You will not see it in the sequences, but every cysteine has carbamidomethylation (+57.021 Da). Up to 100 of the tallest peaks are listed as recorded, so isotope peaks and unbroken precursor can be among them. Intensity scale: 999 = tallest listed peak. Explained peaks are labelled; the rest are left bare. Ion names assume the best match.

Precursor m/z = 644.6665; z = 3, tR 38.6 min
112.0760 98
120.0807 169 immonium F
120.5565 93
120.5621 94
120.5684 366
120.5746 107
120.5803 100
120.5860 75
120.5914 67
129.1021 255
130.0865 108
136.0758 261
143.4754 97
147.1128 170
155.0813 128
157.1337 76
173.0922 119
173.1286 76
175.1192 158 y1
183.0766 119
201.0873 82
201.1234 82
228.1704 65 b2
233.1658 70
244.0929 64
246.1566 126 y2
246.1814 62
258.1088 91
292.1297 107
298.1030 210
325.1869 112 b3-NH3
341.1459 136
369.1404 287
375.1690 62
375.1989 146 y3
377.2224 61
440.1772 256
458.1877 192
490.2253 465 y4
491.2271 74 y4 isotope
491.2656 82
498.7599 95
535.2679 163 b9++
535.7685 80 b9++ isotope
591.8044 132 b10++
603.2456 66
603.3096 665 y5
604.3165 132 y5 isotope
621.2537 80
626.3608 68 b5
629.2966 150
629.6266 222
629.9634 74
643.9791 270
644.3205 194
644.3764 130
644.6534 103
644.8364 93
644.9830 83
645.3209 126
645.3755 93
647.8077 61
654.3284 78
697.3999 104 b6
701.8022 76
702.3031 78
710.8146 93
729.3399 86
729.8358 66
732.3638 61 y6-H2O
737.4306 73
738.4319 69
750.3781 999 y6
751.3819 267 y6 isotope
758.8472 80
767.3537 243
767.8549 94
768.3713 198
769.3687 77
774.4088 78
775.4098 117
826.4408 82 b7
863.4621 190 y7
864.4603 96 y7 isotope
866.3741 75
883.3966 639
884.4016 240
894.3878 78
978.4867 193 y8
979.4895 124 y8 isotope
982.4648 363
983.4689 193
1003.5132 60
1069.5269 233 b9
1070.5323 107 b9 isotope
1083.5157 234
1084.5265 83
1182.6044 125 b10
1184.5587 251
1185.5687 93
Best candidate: VKNQK(fo)AEQDLFIDEAR
Match confidence: strong
Monoisotopic mass: 1930.9749 Da | Intensity explained: 34% | Bonds covered: 12 of 15 | From protein: Condensin complex subunit dpy-26 (dpy-26, G5EGE9) | Location: 866-881 | Protein's organism: Caenorhabditis elegans

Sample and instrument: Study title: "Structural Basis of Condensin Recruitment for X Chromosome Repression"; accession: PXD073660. Sampled organism(s): Caenorhabditis elegans. The protein sample was treated with trypsin for digestion. The mass spectrometer used for acquisition was Orbitrap Ascend.